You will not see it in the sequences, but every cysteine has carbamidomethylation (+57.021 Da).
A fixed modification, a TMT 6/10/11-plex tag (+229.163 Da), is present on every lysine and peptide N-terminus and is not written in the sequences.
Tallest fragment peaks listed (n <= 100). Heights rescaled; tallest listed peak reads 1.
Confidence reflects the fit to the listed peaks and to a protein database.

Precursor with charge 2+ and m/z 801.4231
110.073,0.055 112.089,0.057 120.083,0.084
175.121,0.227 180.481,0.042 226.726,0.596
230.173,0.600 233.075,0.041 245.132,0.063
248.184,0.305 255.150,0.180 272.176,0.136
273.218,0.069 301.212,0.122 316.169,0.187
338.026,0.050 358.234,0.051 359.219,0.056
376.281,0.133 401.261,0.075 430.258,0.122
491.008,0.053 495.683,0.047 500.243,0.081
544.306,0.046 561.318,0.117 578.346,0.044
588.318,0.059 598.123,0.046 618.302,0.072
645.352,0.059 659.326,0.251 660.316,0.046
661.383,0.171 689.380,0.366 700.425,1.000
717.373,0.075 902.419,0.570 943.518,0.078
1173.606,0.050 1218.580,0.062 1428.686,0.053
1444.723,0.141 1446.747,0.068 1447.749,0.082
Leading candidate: AENDQDPFAIPR
ID confidence: 99%
Next best: none in contention
Modified residues: only the fixed ones; Calculated mass: 1600.8048 Da; Precursor error: +16.7 ppm; Intensity explained: 55%; Bonds covered: 7 of 11; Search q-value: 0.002; Order taken from the database: Q5-D6, P7-I10
Ions assigned: 112.089: imm(R-NH3), 120.083: imm(F), 175.121: y1, 230.173: cleaved tag, 245.132: internal PF, 255.150: y2-NH3, 272.176: y2, 273.218: a1, 301.212: b1, 316.169: internal PFA, 430.258: b2, 544.306: b3, 659.326: b4, 700.425: y6, 902.419: b6, 943.518: y8

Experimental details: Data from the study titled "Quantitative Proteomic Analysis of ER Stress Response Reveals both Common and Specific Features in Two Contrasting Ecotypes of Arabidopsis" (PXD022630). The sample comes from Arabidopsis thaliana. The sample: material: whole seedlings. Proteins were proteolysed with trypsin. Spectra were recorded on Q Exactive using HCD fragmentation.